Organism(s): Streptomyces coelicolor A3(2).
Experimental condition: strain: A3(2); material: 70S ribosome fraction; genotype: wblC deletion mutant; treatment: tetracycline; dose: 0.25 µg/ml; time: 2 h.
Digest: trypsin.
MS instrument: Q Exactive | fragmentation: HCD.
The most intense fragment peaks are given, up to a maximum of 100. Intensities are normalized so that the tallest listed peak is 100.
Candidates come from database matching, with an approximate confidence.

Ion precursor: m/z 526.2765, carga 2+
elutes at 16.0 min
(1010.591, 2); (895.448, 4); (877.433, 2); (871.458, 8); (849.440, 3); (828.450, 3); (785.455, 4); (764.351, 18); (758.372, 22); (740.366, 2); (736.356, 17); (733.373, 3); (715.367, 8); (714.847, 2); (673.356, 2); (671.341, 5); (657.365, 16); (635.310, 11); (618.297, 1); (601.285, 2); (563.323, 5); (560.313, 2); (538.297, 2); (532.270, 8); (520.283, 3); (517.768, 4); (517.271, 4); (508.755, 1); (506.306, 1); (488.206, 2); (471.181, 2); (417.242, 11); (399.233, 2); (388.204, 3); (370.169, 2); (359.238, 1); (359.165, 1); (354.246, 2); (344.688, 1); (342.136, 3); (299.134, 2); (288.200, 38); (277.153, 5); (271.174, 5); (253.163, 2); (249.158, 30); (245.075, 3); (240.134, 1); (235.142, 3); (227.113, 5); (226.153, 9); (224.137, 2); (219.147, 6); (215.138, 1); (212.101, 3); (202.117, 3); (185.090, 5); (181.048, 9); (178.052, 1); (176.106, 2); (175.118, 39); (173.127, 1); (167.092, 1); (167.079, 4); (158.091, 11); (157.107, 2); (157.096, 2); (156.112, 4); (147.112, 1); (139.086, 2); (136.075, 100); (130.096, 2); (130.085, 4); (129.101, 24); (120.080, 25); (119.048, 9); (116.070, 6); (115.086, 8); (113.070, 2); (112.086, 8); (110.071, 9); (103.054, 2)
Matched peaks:
- y1, 175.118
- y2, 288.200
- y3, 417.242
- y4, 532.270
- y5++, 344.688
- y6++, 388.204
- b2, 277.153
- b4, 520.283
- b5, 635.310
- b6, 764.351
- b7, 877.433
- y1-H2O, 157.107
- y1-NH3, 158.091
- y2-NH3, 271.174
- y3-H2O, 399.233
- y5-NH3, 671.341
- y6-NH3, 758.372
- y7-NH3, 871.458
- a2, 249.158
- a6, 736.356
- a7, 849.440
- parent-H2O++, 517.271
- parent-NH3++, 517.768
- DE internal, 245.075
- SRD internal, 359.165
- SRDE internal, 488.206
- imm R-NH3, 112.086
- imm Y, 136.075
Candidate sequences:
1. YLSRDELR (0.99)
Modifications: none; Theoretical neutral mass: 1050.5458 Da; Intensity explained: 61%; Cleavages seen: 6 of 7; Observed mass: 1050.538 Da; Order not shown by the fragments: Y1-L2